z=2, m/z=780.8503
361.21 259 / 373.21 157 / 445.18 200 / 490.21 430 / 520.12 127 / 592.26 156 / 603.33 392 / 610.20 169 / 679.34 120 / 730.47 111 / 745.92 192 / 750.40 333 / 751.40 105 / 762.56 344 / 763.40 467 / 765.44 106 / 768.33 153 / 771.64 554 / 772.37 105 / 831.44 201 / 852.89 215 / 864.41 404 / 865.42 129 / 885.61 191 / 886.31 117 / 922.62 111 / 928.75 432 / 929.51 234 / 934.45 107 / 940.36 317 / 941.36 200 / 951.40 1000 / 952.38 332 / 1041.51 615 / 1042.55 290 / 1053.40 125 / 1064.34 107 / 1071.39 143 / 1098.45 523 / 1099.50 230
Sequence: EADFFSNFIEGER (99%)
Calculated monoisotopic mass: 1559.6892 Da
Error: -2.0 ppm
Neutral mass: 1559.686 Da
Stretches of unproven order: E1-F4, G11-R13
Assignments:
* 361.21 = y3
* 490.21 = y4
* 603.33 = y5
* 750.40 = y6
* 864.41 = y7
* 951.40 = y8
* 1098.45 = y9
* 610.20 = b5
* 1071.39 = b9
* 934.45 = y8-NH3
* 445.18 = b4-H2O
* 592.26 = b5-H2O
* 679.34 = b6-H2O
* 940.36 = b8-H2O
* 1053.40 = b9-H2O
* 771.64 = precursor-H2O++
* 751.40 = y6 iso1
* 865.42 = y7 iso1
* 952.38 = y8 iso1
* 1099.50 = y9 iso1

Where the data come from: The sample originates from Magallana gigas. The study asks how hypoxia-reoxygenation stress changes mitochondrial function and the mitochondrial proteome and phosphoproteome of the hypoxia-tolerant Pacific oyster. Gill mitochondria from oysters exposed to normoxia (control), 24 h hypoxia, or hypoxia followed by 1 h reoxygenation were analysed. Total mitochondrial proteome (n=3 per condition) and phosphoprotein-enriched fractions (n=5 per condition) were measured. Recorded for this sample: material: gill mitochondria; extract: phosphoprotein-enriched mitochondrial proteins. The digestion used trypsin. Fragment m/z values are accurate only to about 0.5.